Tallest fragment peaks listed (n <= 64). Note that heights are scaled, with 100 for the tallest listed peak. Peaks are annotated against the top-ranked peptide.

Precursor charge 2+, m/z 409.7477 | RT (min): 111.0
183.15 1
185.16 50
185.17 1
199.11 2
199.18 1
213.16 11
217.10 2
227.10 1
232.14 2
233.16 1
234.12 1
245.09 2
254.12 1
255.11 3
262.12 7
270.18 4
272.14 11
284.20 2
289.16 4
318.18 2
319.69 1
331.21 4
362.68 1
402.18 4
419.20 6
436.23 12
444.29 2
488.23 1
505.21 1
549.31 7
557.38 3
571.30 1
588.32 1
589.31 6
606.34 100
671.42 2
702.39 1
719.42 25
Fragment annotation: 185.16 = a2, 213.16 = b2, 234.12 = internal FN-CO, 262.12 = internal FN, 270.18 = b3, 272.14 = y2-NH3, 284.20 = internal LGL, 289.16 = y2, 318.18 = internal GLF, 419.20 = y3-NH3, 436.23 = y3, 549.31 = y4, 589.31 = y5-NH3, 606.34 = y5, 702.39 = y6-NH3, 719.42 = y6
Peptide call: VLGLFNR (almost certain, 99%)
Modifications: none; Formula: C38H63N11O9; Calculated mass: 817.4810 Da; Mass error: -0.2 ppm; Bonds covered: 5 of 6

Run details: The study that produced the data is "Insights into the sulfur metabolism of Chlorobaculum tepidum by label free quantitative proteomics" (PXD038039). In terms of species, the sample is from Chlorobaculum tepidum TLS. Conditions of this sample: material: whole cell lysate; time: 40 hours post incubation. The peptides result from digestion with trypsin. Fragmentation used: HCD.